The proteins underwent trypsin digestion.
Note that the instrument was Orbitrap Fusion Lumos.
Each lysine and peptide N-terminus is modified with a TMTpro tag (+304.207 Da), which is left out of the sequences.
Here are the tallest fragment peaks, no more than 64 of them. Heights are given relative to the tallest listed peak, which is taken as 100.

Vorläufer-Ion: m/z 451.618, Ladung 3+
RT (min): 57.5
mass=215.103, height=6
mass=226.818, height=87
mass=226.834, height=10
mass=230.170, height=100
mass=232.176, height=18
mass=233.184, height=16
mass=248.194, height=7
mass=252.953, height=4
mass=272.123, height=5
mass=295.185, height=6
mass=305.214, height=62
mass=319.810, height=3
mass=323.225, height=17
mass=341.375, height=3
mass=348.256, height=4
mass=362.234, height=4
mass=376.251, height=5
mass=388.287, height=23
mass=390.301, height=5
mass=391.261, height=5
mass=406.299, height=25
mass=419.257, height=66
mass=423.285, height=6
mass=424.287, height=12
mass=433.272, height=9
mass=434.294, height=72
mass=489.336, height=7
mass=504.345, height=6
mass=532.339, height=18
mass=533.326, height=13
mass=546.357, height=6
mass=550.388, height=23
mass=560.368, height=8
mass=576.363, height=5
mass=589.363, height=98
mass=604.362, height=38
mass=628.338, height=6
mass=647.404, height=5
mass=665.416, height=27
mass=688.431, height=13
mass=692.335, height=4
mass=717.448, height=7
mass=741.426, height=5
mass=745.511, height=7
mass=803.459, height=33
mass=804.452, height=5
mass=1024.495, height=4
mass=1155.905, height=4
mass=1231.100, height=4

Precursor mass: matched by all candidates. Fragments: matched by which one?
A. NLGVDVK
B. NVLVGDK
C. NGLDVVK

(A)
The b and y ions that match come to 7 for A, 1 for B and 4 for C.

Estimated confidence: 0.98
Peak labels: b3 = 589.363 | y1-NH3 = 434.294 | b1 = 419.257 | cleaved tag = 305.214 | b5 = 803.459 | y3 = 665.416 | y2 = 550.388 | b2 = 532.339 | b4 = 688.431 | a2 = 504.345 | int. GVD = 272.123 | y3-H2O = 647.404 | a1 = 391.261